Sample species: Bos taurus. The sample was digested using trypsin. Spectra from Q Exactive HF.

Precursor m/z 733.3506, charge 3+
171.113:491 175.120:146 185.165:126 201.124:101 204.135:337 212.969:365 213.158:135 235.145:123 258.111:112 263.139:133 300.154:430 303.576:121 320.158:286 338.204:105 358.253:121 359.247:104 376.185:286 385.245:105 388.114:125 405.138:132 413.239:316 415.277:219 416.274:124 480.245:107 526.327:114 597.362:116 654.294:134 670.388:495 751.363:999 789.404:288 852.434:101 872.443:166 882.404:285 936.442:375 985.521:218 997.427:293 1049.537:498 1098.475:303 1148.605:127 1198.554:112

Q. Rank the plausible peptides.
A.
  AVEILAQEM[Oxidation]VTDMPSSFEGK - 99%

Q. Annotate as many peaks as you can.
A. 171.113 b2, 201.124 VT internal, 204.135 y2, 258.111 QE internal, 300.154 b3, 376.185 y7++, 385.245 a4, 413.239 b4, 480.245 y4, 526.327 b5, 597.362 b6, 751.363 y7, 882.404 y8, 997.427 y9, 1098.475 y10

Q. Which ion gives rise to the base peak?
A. Peak m/z 751.363 -> y7: the last 7 residues (PSSFEGK), charge 1+.

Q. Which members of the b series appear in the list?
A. b2, b3, b4, b5 and b6.